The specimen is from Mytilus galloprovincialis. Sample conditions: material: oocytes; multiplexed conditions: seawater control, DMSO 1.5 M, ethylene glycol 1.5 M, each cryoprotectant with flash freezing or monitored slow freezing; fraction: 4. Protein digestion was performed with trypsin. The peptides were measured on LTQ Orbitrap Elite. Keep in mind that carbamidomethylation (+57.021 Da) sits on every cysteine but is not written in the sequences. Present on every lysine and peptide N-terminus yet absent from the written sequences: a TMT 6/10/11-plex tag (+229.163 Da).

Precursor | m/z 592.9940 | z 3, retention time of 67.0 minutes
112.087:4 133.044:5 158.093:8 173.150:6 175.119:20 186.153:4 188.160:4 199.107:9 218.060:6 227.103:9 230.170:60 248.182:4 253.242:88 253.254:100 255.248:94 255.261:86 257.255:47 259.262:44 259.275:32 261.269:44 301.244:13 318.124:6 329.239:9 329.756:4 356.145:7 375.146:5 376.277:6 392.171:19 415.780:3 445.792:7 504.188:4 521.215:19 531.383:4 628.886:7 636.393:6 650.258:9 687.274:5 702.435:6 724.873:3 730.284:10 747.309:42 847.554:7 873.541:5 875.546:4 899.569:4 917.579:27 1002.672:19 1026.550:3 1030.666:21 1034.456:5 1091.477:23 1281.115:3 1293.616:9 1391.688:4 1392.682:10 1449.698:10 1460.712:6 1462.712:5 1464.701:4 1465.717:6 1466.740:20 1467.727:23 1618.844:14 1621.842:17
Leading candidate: VKGSSLPEEGCR, probability 0.99
Modifications: only the fixed ones
Chemical formula: C69[13C]8H131N19[15N]2O24S
Calculated mass: 1775.9606 Da
Mass error: -0.2 ppm
Intensity explained: 32%
Backbone bonds with an ion: 10 of 11
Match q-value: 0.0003
Organism: Mytilus galloprovincialis
Neutral mass: 1775.960 Da
Stretches of unproven order: G10-C11
Interpreted peaks: 112.087: immonium R-NH3, 133.044: immonium C(cam), 158.093: y1-NH3, 175.119: y1, 230.170: intact tag, 301.244: a1, 318.124: y2-NH3, 329.239: b1, 356.145: int(PEE), 375.146: y3-NH3, 392.171: y3, 415.780: b4 2+, 504.188: y4-NH3, 521.215: y4, 628.886: b8 2+, 650.258: y5, 724.873: y11 2+, 730.284: y6-NH3, 747.309: y6, 899.569: b5-H2O, 917.579: b5, 1002.672: a6, 1030.666: b6, 1034.456: y9, 1091.477: y10